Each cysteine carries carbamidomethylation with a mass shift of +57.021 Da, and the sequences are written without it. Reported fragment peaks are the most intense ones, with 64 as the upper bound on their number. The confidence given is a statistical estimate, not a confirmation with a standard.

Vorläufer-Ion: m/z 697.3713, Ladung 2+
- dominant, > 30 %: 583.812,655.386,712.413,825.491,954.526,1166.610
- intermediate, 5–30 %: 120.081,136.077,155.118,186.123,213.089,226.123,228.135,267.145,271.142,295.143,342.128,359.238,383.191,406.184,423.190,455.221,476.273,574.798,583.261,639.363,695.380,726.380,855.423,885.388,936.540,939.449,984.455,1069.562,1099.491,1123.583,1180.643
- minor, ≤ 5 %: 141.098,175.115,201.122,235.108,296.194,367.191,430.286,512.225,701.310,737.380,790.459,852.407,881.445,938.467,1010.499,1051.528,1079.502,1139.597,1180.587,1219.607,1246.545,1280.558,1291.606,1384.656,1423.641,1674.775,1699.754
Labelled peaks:
359.238 → y3
430.286 → y4
655.386 → y6
712.413 → y7
825.491 → y8
954.526 → y9
1069.562 → y10
1166.610 → y11
583.812 → y11(2+)
228.135 → b2
695.380 → y7-NH3
936.540 → y9-H2O
574.798 → y11-H2O(2+)
423.190 → b4-NH3
342.128 → internal PDE
Top hit: LNPDELGPQALAR (prob. 50%); else LNPDEIGPQALAR (prob. 50%)
Observed mass: 1392.728 Da

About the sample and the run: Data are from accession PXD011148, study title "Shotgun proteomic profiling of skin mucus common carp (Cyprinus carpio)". Species: Cyprinus carpio. Conditions of this sample: material: skin mucus; treatment: non-exposed control; group: non-exposed control. Protease for the digest: trypsin. The instrument in this experiment was TripleTOF 5600.